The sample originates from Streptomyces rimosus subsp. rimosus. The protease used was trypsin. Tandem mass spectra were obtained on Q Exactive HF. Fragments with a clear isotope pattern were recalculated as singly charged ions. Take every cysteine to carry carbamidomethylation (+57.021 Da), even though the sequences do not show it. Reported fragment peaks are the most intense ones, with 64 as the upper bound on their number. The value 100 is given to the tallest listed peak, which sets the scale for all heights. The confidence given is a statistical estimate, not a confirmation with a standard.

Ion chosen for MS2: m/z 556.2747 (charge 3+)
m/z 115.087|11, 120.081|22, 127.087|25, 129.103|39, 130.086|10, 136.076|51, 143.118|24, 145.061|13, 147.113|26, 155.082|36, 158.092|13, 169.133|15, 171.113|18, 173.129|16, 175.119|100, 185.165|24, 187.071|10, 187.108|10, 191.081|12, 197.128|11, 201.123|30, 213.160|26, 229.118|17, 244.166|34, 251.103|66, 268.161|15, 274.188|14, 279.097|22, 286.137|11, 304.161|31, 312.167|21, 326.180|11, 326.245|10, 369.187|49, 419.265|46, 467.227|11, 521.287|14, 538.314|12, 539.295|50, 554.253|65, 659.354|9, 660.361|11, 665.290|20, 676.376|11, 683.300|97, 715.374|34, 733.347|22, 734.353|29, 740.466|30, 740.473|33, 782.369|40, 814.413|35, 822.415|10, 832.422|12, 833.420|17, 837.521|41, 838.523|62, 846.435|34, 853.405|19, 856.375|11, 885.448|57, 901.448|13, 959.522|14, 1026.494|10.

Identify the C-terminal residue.
Arginine, symbol R.

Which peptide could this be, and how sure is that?
KPVGN(deam)GPYAVESYER
Conf.: 90%

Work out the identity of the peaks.
136.08 [immonium Y], 158.09 [y(1)-NH3], 175.12 [y(1)], 304.16 [y(2)], 326.18 [b(7) 2+], 467.23 [y(3)], 554.25 [y(4)], 665.29 [y(5)-H2O], 683.30 [y(5)], 782.37 [y(6)], 814.41 [b(8)], 853.41 [y(7)], 885.45 [b(9)]

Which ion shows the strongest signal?
The m/z 175.119 peak is y(1), meaning the last residue (R), charge 1+.